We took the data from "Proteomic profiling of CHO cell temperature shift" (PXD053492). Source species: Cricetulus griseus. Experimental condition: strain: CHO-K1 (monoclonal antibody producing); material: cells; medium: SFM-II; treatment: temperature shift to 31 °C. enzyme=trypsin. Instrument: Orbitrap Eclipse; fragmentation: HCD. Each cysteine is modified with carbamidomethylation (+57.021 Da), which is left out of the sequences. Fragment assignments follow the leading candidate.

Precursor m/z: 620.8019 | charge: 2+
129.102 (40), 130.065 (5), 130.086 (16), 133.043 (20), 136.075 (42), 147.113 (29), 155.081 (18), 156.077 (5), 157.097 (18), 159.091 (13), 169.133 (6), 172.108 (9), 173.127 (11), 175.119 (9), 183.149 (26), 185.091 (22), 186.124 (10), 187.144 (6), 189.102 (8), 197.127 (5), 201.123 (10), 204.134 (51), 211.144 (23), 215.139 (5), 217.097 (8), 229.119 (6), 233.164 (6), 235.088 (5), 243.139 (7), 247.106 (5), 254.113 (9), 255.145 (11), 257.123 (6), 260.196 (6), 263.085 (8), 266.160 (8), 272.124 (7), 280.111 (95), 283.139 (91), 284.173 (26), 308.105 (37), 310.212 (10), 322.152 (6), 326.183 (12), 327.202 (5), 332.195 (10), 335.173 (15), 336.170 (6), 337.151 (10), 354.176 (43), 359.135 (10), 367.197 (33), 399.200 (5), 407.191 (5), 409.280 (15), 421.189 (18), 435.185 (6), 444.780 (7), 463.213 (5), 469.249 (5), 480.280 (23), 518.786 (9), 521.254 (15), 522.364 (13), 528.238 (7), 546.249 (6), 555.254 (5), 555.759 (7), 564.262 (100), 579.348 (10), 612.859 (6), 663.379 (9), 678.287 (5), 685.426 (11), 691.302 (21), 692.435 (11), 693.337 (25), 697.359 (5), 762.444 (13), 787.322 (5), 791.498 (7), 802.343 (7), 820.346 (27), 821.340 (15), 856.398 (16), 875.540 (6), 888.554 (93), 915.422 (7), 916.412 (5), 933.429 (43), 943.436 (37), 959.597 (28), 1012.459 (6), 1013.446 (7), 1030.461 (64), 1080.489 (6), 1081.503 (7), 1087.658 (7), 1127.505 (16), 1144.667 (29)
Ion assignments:
m/z 147.11: y1+ +K
m/z 204.13: y2+ +G
m/z 335.17: y3+ +M
m/z 521.25: y4+ +W
m/z 693.34: y6+ +AT
m/z 856.40: y7+ +Y
m/z 943.44: y8+ +S
m/z 1030.46: y9+ +S
m/z 1127.51: y10+ +P
m/z 564.26: y10++
m/z 211.14: b2+ +LP
m/z 129.10: y1-H2O+
m/z 130.09: y1-NH3+
m/z 186.12: y2-H2O+
m/z 463.21: y8-H2O++
m/z 1012.46: y9-H2O+
m/z 1013.45: y9-NH3+
m/z 555.25: y10-H2O++
m/z 367.20: b4-H2O+
m/z 183.15: a2+
m/z 254.11: internal PSS-H2O
m/z 272.12: internal PSS
m/z 435.19: internal PSSY
m/z 136.08: imm Y
m/z 159.09: imm W
m/z 555.76: y10-H2O++ isotope
Top hit: LPSSYATWMGK
Confidence in the match: 0.99
Other candidates: n/a
Mods: none
Chemical formula: C57H85N13O16S
Calculated mass: 1239.5958 Da
Bonds covered: 9 of 10
From protein: Xaa-Pro dipeptidase (Pepd, A0A9J7GL37)
Residues: 104-114
Organism: Cricetulus griseus
Stretches of unproven order: A6-T7